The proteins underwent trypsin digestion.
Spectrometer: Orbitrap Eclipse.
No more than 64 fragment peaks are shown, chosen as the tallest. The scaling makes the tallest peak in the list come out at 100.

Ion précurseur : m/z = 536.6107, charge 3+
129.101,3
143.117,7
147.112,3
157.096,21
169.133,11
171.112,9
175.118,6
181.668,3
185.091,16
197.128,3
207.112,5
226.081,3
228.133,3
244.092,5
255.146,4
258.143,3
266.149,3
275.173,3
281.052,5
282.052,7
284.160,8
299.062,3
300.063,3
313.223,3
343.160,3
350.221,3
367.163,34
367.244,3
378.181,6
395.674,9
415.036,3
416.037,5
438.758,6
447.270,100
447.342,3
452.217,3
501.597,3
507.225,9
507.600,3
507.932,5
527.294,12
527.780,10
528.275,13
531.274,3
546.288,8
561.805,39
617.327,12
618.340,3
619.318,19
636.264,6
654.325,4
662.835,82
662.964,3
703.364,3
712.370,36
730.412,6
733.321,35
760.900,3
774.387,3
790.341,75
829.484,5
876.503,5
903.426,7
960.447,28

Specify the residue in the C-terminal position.
Arginine, i.e. R.

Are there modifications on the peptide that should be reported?
None to report.

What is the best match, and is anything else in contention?
SPVSDGGDPLRPASPR (confidence 99%)

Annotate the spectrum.
a2 157.10, internal-PV-CO 169.13, y1 175.12, b2 185.09, internal-PV 197.13, y4-NH3²⁺ 207.11, y2-NH3 255.15, b3-H2O 266.15, b3 284.16, internal-PLR 367.24, y8-NH3²⁺ 438.76, y8²⁺ 447.27, y15³⁺ 507.60, y15³⁺+i 507.93, y5 527.29, y11²⁺ 561.81, y12²⁺ 619.32, y13-NH3²⁺ 654.33, y13²⁺ 662.84, y14-H2O²⁺ 703.36, y14²⁺ 712.37, y15²⁺ 760.90, y8-NH3 876.50
Another precursor seems to contribute: LGLGPEEC[Carbamidomethyl]AK (2+, m/z 537.27): y1 147.11, b2 171.11, y3 378.18, y4 507.23, y5 636.26, y6 733.32, y7 790.34, y8 903.43, y9 960.45